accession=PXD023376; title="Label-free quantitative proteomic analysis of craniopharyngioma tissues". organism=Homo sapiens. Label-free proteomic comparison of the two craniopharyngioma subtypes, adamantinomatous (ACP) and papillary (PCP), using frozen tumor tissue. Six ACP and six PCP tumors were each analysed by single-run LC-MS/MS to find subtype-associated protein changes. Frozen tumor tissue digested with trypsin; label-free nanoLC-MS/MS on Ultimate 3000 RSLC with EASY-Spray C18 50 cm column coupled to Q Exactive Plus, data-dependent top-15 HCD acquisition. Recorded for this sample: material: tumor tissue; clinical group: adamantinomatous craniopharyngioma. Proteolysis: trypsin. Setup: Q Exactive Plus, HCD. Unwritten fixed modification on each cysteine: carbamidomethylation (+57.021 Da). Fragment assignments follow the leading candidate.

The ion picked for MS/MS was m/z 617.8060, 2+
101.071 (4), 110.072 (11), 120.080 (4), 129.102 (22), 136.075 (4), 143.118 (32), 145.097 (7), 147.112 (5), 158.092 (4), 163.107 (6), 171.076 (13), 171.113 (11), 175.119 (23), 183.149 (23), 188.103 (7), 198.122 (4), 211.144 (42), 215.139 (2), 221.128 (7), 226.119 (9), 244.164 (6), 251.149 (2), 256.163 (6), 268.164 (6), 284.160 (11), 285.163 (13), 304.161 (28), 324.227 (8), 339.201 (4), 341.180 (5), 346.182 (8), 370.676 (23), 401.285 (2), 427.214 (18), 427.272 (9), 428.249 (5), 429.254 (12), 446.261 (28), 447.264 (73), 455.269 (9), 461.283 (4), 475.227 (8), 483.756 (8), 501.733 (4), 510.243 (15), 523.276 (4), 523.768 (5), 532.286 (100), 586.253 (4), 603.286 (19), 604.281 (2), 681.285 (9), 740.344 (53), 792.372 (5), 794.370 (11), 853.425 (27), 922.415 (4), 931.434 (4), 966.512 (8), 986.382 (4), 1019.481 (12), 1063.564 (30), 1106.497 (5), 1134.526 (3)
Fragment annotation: {"304.161": "y2", "175.119": "y1", "510.243": "y8++", "1019.481": "y8", "794.370": "y6", "681.285": "y5", "1106.497": "y9", "120.080": "imm. F", "922.415": "y7", "101.071": "imm. Q", "158.092": "y1-NH3", "198.122": "b2-H2O", "501.733": "y8-NH3++"}
Likeliest peptide: KSPQIFDDER, high, 90%
Mods: none; Formula: C53H83N15O19; Theoretical neutral mass: 1233.5990 Da; Share of listed intensity explained: 15%; From protein: Unconventional myosin-Id (MYO1D, O94832); Measured neutral mass: 1233.597 Da